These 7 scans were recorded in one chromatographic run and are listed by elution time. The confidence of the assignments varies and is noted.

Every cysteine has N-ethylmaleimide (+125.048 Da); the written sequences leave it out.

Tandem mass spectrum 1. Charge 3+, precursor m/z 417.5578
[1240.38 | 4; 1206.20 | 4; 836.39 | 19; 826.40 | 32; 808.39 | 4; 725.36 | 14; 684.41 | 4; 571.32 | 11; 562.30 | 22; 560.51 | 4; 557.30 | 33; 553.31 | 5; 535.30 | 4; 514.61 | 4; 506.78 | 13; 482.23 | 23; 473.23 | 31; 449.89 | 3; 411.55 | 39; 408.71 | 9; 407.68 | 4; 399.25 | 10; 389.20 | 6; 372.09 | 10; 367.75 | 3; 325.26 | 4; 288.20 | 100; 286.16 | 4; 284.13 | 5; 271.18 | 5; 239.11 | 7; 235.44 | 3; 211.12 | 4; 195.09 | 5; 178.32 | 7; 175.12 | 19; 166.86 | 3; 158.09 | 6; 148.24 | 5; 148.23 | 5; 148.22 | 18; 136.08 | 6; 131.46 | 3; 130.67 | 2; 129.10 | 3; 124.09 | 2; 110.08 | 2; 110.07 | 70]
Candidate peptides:
1) HTGDRIPADIR, 99%
Modified residues: none
Theoretical neutral mass: 1249.6527 Da
Bond coverage: 7 of 10
Fragment annotation:
ion	m/z
y1	175.12
y2	288.20
y5	571.32
y5^2	286.16
y6	684.41
y9^2	506.78
y10^2	557.30
b2	239.11
b7^2	389.20
b9^2	482.23
y1-NH3	158.09
y2-NH3	271.18
y5-H2O	553.31
b9-H2O^2	473.23
a2	211.12
p-H2O^3	411.55
immonium H	110.07

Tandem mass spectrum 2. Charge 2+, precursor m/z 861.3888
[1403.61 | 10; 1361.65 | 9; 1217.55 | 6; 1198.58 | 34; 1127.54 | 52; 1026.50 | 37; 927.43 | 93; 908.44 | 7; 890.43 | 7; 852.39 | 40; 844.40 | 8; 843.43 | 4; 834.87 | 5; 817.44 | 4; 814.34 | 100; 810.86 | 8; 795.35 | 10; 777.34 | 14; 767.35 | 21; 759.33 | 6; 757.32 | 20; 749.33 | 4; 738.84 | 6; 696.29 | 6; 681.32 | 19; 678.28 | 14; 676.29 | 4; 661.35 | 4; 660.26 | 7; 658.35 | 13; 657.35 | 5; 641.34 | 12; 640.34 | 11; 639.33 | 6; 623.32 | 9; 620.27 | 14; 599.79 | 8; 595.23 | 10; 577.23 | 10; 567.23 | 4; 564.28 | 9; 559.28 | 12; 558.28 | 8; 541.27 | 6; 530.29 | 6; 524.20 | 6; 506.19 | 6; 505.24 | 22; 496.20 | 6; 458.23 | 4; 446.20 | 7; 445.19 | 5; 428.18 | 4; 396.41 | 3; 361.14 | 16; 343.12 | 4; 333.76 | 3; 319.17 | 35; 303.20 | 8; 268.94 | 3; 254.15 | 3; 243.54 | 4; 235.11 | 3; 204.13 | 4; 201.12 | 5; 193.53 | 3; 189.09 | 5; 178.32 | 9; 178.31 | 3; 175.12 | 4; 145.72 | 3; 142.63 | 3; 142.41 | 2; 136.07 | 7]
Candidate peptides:
1) TSGN(deam)YATVIGHDADSGR, 99%
Modified residues: deamidation on N4
Theoretical neutral mass: 1720.7653 Da
Bond coverage: 14 of 16
Fragment annotation:
ion	m/z
y1	175.12
y3	319.17
y5	505.24
y6	620.27
y7	757.32
y8	814.34
y9	927.43
y10	1026.50
y11	1127.54
y11^2	564.28
y12	1198.58
y12^2	599.79
y13	1361.65
y13^2	681.32
y14^2	738.84
y15^2	767.35
y16^2	810.86
b2	189.09
b4	361.14
b5	524.20
b6	595.23
b7	696.29
b8	795.35
b9	908.44
b12	1217.55
b14	1403.61
b4-H2O	343.12
b5-H2O	506.19
b6-H2O	577.23
b7-H2O	678.28
b8-H2O	777.34
b9-H2O	890.43
p-H2O^2	852.39
int(TV)	201.12
immonium Y	136.07

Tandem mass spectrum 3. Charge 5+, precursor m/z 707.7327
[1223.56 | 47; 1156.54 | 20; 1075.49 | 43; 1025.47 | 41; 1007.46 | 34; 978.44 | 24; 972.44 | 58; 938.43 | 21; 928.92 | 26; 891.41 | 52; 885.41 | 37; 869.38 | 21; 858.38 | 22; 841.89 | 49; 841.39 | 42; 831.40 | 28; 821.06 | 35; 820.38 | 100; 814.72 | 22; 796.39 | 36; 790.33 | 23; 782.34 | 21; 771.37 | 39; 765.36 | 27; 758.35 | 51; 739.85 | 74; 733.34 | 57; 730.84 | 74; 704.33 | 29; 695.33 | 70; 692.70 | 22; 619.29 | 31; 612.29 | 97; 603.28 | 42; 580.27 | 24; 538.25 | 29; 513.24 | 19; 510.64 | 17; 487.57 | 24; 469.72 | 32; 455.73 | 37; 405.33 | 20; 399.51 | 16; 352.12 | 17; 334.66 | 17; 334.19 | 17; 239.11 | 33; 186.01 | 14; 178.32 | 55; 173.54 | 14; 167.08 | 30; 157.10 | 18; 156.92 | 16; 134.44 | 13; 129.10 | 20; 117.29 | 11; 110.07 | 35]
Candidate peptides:
1) HTSSTLMT(-h2o)PSPTPSALSSSPAHTSNPSASSSSSHTK, 35%
Fragment annotation:
ion	m/z
y7	733.34
y8	820.38
y9	891.41
y10	978.44
y11	1075.49
y11^2	538.25
y17^2	841.89
y18^2	885.41
y19^2	928.92
y20^2	972.44
y24^2	1156.54
y24^3	771.37
b2	239.11
b7	758.35
b8	841.39
b9	938.43
b9^2	469.72
b10	1025.47
b10^2	513.24
b12	1223.56
b12^2	612.29
b14^2	704.33
b15^2	739.85
b16^2	796.39
y1-H2O	129.10
b10-H2O	1007.46
b12-H2O^2	603.28
b14-H2O^2	695.33
b15-H2O^2	730.84
immonium H	110.07

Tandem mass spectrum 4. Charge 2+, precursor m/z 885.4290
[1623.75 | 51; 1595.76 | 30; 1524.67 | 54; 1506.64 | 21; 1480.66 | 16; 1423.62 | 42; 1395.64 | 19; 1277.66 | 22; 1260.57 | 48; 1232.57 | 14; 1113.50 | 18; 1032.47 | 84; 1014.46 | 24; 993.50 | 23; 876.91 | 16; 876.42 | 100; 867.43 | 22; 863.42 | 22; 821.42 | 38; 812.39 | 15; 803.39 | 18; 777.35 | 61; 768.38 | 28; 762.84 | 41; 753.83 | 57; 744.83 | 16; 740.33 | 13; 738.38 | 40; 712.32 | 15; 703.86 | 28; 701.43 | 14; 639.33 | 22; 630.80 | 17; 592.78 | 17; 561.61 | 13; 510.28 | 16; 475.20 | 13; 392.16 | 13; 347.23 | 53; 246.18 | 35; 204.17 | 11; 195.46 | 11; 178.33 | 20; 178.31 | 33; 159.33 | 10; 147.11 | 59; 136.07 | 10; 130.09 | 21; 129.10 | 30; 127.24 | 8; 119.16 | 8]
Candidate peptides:
1) FSEEQRPGTPMYTVK, 99%
Modified residues: none
Theoretical neutral mass: 1768.8454 Da
Bond coverage: 9 of 14
Fragment annotation:
ion	m/z
y1	147.11
y2	246.18
y3	347.23
y4	510.28
y6	738.38
y9	993.50
y11	1277.66
y11^2	639.33
y12^2	703.86
y13^2	768.38
b6	777.35
b9	1032.47
b11	1260.57
b12	1423.62
b12^2	712.32
b13	1524.67
b13^2	762.84
b14	1623.75
b14^2	812.39
y1-H2O	129.10
y1-NH3	130.09
y7-H2O	821.42
y14-NH3^2	803.39
b9-H2O	1014.46
b13-H2O^2	753.83
a11	1232.57
a12	1395.64
p-H2O^2	876.42
p-NH3^2	876.91
immonium Y	136.07

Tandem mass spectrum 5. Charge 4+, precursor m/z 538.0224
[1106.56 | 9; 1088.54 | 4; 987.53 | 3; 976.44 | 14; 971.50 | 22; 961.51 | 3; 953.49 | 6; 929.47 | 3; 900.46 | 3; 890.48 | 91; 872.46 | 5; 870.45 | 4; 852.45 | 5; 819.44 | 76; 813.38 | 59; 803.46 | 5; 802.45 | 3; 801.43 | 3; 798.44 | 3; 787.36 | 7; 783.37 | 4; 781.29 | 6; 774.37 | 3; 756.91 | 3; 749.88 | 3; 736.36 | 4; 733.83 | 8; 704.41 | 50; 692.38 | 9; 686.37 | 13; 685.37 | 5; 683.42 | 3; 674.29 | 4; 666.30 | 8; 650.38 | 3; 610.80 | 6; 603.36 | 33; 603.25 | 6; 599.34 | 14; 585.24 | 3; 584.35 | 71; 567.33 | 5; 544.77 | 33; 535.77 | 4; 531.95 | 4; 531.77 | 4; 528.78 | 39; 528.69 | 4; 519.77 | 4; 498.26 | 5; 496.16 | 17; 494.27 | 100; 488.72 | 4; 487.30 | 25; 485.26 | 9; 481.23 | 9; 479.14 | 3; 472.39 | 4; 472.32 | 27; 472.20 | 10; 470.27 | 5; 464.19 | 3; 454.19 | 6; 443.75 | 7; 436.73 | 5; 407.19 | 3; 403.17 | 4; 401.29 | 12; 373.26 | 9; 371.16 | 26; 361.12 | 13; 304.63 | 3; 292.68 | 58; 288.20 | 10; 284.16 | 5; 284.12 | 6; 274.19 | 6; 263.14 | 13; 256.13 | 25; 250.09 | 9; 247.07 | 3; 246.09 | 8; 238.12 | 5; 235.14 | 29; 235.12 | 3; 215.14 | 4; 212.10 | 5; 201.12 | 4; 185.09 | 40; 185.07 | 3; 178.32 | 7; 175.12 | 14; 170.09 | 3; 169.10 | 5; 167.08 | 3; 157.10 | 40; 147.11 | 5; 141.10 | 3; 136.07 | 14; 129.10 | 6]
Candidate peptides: not identified

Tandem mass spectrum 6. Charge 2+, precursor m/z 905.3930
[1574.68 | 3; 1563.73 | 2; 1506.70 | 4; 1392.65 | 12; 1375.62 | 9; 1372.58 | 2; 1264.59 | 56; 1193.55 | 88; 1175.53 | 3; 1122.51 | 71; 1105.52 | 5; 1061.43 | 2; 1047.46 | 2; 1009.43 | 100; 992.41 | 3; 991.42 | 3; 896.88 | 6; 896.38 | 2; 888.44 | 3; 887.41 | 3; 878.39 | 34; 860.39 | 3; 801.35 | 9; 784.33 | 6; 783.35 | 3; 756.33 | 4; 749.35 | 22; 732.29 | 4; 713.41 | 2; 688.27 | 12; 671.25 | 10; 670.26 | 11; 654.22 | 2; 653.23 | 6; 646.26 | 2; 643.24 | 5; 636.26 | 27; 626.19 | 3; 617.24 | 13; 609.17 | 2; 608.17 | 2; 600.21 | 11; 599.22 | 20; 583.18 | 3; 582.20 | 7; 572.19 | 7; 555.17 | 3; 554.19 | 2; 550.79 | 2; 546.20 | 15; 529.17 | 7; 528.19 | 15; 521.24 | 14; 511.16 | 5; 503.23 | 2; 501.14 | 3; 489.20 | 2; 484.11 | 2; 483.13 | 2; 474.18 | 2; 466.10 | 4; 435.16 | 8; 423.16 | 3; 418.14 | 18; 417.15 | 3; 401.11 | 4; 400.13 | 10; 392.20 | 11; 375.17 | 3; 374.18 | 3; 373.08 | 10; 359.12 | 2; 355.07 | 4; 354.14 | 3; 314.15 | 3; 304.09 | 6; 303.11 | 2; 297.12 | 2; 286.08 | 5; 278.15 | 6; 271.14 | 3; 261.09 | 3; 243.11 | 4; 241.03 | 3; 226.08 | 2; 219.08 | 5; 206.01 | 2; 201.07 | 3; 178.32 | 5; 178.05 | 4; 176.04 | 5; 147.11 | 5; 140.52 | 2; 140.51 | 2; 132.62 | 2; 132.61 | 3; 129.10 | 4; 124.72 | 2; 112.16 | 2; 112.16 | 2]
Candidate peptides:
1) CGNQAAIM(ox)EIDENMK selected as M+2, 95%
Modified residues: oxidation on M8
Theoretical neutral mass: 1806.7587 Da
Bond coverage: 13 of 14
Fragment annotation:
ion	m/z
y1	147.11
y2	278.15
y3	392.20
y4	521.24
y5	636.26
y6	749.35
y7	878.39
b2	286.08
b3	400.13
b4	528.19
b5	599.22
b6	670.26
b7	783.35
y1-H2O	129.10
y3-NH3	375.17
y4-H2O	503.23
y7-H2O	860.39
b4-NH3	511.16
b5-NH3	582.20
b6-NH3	653.23
a1	201.07
int(QAA)	271.14
int(NQA)	314.15
int(DEN)	359.12

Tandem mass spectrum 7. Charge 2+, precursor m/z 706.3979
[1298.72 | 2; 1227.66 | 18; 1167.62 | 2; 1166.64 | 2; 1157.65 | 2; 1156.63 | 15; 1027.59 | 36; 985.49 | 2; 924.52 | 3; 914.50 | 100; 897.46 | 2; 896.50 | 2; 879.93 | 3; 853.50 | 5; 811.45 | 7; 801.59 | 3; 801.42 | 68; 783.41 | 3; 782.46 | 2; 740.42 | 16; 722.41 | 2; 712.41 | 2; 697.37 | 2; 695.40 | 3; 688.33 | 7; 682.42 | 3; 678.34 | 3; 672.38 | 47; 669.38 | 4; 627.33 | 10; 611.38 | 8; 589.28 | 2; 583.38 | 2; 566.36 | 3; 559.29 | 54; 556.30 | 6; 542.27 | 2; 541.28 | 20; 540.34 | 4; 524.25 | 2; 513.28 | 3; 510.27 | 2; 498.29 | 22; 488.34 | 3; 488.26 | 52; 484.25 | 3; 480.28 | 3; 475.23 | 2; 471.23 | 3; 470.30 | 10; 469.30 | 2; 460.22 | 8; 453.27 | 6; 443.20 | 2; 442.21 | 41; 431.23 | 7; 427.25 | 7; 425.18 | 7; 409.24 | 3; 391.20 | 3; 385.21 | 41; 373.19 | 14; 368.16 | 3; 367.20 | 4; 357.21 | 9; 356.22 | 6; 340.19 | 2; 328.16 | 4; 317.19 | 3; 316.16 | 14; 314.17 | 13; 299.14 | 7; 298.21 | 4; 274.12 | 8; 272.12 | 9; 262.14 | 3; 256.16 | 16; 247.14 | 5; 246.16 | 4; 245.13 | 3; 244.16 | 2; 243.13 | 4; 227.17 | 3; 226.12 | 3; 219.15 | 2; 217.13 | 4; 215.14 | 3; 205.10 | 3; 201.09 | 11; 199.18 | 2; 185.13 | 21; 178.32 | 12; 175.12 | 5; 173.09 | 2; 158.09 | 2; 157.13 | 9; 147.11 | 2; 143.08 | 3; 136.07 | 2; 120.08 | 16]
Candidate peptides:
1) LAAEILELAGNAAR, 99%
Modified residues: none
Theoretical neutral mass: 1410.7831 Da
Bond coverage: 12 of 13
Fragment annotation:
ion	m/z
y1	175.12
y2	246.16
y3	317.19
y4	431.23
y5	488.26
y6	559.29
y7	672.38
y8	801.42
y9	914.50
y10	1027.59
y11	1156.63
y12	1227.66
b2	185.13
b3	256.16
b4	385.21
b5	498.29
b6	611.38
b7	740.42
b8	853.50
b12	1166.64
y1-NH3	158.09
y5-NH3	471.23
y6-NH3	542.27
y8-H2O	783.41
b4-H2O	367.20
b5-H2O	480.28
b7-H2O	722.41
a2	157.13
a4	357.21
a5	470.30
a6	583.38
int(AA)	143.08
int(AE-CO)	173.09
int(IL-CO)	199.18
int(AE)	201.09
int(IL)	227.17
int(EI)	243.13
int(AAE)	272.12
int(AEI)	314.17
int(EIL)	356.22
int(AEIL)	427.25
int(ILEL)	469.30

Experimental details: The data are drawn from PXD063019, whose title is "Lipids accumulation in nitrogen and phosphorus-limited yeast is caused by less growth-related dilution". The study covers Yarrowia lipolytica and Rhodotorula toruloides. Experimental condition: strain: IFO0880; material: cells; method: label-free data-dependent acquisition, Orbitrap Fusion Lumos. The digest was prepared with trypsin. How were the ions fragmented? By HCD.